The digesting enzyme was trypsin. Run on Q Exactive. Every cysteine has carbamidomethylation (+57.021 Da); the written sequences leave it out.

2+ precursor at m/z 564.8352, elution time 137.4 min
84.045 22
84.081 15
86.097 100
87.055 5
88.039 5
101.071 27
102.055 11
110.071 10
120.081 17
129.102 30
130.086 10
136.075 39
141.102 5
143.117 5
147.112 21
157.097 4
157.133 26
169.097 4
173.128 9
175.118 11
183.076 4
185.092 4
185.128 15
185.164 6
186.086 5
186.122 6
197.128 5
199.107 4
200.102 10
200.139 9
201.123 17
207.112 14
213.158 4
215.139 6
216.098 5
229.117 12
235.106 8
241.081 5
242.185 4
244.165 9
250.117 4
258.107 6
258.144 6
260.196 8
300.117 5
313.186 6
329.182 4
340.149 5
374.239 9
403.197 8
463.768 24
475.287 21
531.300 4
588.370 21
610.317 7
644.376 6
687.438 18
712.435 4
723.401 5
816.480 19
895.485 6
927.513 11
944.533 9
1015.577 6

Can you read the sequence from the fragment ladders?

A neutral mass of 1127.656 Da follows from the precursor at m/z 564.8352 with charge 2+.

The y ions, taken from the C-terminus, build up from water plus a proton (19.018):
y1 147.112: +128.094 = K
y2 260.196: +113.084 = L/I
y3 374.239: +114.043 = N
y4 475.287: +101.048 = T
y5 588.370: +113.083 = L/I
y6 687.438: +99.068 = V
y7 816.480: +129.042 = E
y8 944.533: +128.053 = Q
y9 1015.577: +71.044 = A
From the final y ion to the whole peptide (MH+): 113.09 = L/I

b series (read from the N-terminus; start 1.007, a proton):
b2 185.128: +184.121 = a gap that could be A + L/I
b3 313.186: +128.058 = Q

The sequence assigned to this spectrum is LAQEVLTNLK, and its computed mass is 1127.655 Da. Caveat: nothing in these steps tells L from I.

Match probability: 0.99
Matched peaks: 147.112 y1; 260.196 y2; 374.239 y3; 475.287 y4; 588.370 y5; 687.438 y6; 816.480 y7; 944.533 y8; 1015.577 y9; 185.128 b2; 313.186 b3; 129.102 y1-H2O; 130.086 y1-NH3; 242.185 y2-H2O; 927.513 y8-NH3; 463.768 y8-H2O++; 157.133 a2; 185.164 internal-VL-CO; 197.128 internal-LT-H2O; 200.102 internal-AQ; 201.123 internal-EV-CO; 213.158 internal-VL; 215.139 internal-LT; 216.098 internal-TN; 229.117 internal-EV; 258.107 internal-QE; 329.182 internal-LTN; 84.045 imm(E-H2O); 84.081 imm(K-NH3); 86.097 imm(L/I); 87.055 imm(N); 101.071 imm(Q); 102.055 imm(E)